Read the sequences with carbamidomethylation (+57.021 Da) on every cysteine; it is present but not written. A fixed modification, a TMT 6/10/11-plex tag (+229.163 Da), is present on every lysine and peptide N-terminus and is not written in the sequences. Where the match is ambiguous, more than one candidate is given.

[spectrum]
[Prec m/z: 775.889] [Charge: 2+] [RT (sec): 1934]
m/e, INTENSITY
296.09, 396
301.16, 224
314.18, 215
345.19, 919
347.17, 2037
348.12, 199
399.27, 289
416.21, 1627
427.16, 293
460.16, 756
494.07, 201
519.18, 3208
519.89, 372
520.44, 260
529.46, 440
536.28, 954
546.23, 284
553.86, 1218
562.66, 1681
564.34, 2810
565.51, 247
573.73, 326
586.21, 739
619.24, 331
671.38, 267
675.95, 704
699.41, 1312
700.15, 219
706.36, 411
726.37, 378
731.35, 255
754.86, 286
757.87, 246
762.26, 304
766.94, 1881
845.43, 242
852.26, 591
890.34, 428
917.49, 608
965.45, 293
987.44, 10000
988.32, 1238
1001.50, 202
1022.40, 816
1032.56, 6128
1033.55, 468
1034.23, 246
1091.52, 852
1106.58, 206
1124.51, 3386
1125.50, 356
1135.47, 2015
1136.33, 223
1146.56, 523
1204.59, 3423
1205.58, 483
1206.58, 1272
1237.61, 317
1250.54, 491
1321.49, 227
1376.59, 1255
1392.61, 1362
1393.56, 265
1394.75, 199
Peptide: ADLGIAFDGDGDR (very high, 99%)
Modified residues: only the fixed ones
Matched intensity: 44%
Cleavages seen: 9 of 12
Source protein: Phosphoglucosamine mutase (glmM, Q8X9L2)
Organism: Escherichia coli
Fragment assignments: {"y3": 347.17, "y5": 519.18, "y8": 852.26, "y9": 965.45, "y10": 1022.40, "y11": 1135.47, "y12": 1250.54, "b1": 301.16, "b2": 416.21, "b4": 586.21, "b5": 699.41, "b7": 917.49, "b8": 1032.56, "b10": 1204.59, "b12": 1376.59, "a5": 671.38, "prec-H2O^2": 766.94, "b8 iso1": 1033.55, "y11 iso1": 1136.33, "b10 iso1": 1205.58}

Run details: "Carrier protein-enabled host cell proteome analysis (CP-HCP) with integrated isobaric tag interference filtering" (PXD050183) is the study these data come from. Sample source (organism): Escherichia coli. Conditions of this sample: strain: DH5-alpha; material: cell lysate digest; medium: LB broth. The digesting enzyme was trypsin. Instrument: Orbitrap Fusion (fragmentation by CID). Expect fragment mass errors of up to 0.5 m/z.